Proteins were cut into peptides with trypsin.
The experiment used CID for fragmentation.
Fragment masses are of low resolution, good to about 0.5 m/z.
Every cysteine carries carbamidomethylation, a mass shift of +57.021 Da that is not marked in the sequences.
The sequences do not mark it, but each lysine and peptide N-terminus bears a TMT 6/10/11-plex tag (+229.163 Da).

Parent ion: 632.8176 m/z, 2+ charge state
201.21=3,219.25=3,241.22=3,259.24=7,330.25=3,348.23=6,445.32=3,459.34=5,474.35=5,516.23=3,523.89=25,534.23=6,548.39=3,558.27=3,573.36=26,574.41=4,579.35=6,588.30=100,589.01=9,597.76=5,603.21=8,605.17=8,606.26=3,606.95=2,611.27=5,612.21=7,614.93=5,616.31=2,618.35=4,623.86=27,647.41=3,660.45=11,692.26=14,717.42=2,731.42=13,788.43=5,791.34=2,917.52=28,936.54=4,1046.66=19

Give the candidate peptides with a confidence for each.
LMVSAGEEEA
Match probability: 0.99
Runners-up: none

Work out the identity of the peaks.
| m/z | ion |
|---|---|
| 917.52 | b7 |
| 623.86 | p-H2O^2 |
| 573.36 | b3 |
| 1046.66 | b8 |
| 692.26 | y7 |
| 731.42 | b5 |
| 660.45 | b4 |
| 605.17 | y6 |
| 534.23 | y5 |
| 348.23 | y3 |
| 788.43 | b6 |
| 474.35 | b2 |
| 574.41 | b3+i |
| 606.26 | y6+i |
| 516.23 | y5-H2O |
| 219.25 | y2 |
| 791.34 | y8 |

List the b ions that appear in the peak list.
b2, b3, b4, b5, b6, b7 and b8.